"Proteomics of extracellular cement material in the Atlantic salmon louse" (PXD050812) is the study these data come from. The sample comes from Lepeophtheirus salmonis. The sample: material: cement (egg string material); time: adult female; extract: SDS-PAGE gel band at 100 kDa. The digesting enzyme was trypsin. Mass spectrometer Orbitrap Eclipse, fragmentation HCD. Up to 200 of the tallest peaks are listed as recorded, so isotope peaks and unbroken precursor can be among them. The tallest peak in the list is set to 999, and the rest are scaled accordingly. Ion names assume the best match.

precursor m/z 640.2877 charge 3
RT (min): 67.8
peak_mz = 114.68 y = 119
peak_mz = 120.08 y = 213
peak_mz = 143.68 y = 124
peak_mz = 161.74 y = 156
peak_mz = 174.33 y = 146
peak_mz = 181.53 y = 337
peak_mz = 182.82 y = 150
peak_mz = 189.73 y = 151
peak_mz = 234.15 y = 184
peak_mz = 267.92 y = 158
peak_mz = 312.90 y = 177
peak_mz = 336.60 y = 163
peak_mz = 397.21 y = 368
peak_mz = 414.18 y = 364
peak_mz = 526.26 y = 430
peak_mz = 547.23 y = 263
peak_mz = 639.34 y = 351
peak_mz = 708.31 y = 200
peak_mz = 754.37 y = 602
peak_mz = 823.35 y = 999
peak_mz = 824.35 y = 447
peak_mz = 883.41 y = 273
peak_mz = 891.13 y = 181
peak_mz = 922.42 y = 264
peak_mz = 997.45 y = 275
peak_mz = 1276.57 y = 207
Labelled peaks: y2 +SK 234.15, y3 +Y 397.21, y4 +E 526.26, y6 +DL 754.37, y7 +E 883.41, y8 +N 997.45, b3 +FEH 414.18, b5 +FF 708.31, b6 +D 823.35, b7 +V 922.42, int(HFFD) 547.23, immonium F 120.08, b6 isotope 824.35
Leading candidate: FEHFFDVNEDLEYSK
Confidence: 0.99
Other possibilities: none found
Precursor mass error: -0.4 ppm
Explained intensity: 67%
Cleavages seen: 9 of 14
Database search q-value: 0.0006
From protein: Alpha-mannosidase (A0A0K2U4U2)
Taxon: Lepeophtheirus salmonis
Residues whose order the peaks leave open: F1-H3, D10-L11, S14-K15